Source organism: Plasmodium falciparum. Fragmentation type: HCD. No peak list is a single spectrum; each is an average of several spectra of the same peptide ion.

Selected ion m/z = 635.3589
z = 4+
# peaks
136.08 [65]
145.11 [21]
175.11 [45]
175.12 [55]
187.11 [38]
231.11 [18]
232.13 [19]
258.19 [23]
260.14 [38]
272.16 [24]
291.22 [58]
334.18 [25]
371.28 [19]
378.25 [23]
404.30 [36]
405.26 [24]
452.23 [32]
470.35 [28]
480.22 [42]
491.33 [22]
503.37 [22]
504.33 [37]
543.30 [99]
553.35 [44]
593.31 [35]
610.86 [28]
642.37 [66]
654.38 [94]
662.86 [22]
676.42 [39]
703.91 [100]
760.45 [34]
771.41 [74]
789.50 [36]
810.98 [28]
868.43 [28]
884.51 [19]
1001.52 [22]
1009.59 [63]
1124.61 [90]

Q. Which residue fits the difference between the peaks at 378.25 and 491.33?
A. Difference 113.08, in line with leucine or isoleucine (L/I) (residue mass 113.08).

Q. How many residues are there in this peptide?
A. 20 amino acid residues.

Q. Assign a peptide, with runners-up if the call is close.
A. (itraq4)-GGIGNVEFTLVSDINK(itraq4)DISK(itraq4) (0.99)

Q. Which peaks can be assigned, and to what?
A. 291.22 = y1+ +K(itraq4) | 378.25 = y2+ +S | 491.33 = y3+ +I | 553.35 = y7++ | 610.86 = y8++ +D | 654.38 = y9++ +S | 703.91 = y10++ +V | 760.45 = y11++ +L | 810.98 = y12++ +T | 884.51 = y13++ +F | 543.30 = b5+ | 642.37 = b6+ +V | 771.41 = b7+ +E | 1124.61 = b19++ | 1001.52 = b9-H2O+ | 187.11 = internal VS | 145.11 = intact tag

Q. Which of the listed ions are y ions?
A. y1, y2, y3, y7, y8, y9, y10, y11, y12 and y13.

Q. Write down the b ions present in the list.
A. b5, b6, b7 and b19.

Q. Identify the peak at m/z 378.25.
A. m/z: 378.25 | Ion: y2+ | Description: the last 2 residues (SK), charge 1+